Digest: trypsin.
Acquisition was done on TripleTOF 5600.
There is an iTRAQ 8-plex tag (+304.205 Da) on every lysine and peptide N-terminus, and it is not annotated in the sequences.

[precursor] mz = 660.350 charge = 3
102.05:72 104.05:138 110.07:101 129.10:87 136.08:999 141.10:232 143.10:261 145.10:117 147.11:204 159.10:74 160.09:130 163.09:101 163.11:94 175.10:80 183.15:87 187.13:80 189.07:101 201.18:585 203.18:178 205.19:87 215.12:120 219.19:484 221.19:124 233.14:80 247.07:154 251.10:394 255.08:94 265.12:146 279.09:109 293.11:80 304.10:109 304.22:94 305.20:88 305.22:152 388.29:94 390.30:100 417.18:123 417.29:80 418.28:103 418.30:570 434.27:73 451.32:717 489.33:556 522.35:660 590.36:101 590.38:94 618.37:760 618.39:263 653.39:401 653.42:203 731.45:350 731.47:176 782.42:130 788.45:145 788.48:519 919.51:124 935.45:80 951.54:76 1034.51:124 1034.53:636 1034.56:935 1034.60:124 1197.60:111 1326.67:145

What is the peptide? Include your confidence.
- LAELGMDYEMAK (secure, 99%)

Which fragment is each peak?
ion	m/z
imm E	102.05
imm M	104.05
imm Y	136.08
int GM	189.07
int MD	247.07
int DY-CO	251.10
int YE-CO	265.12
int DY	279.09
int YE	293.11
int GMD	304.10
a1	390.30
b1	418.30
y1	451.32
b2	489.33
y2	522.35
a3	590.38
b3	618.37
y3	653.39
b4	731.45
b5	788.48
b6	919.51
b7	1034.56
b8	1197.60
b9	1326.67

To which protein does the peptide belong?
Elongation factor 2 (fusA, A0A097QW53), residues 522 to 533.

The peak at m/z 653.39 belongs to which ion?
You are looking at y3 at m/z 653.39, which corresponds to the last 3 residues (MAK), charge 1+.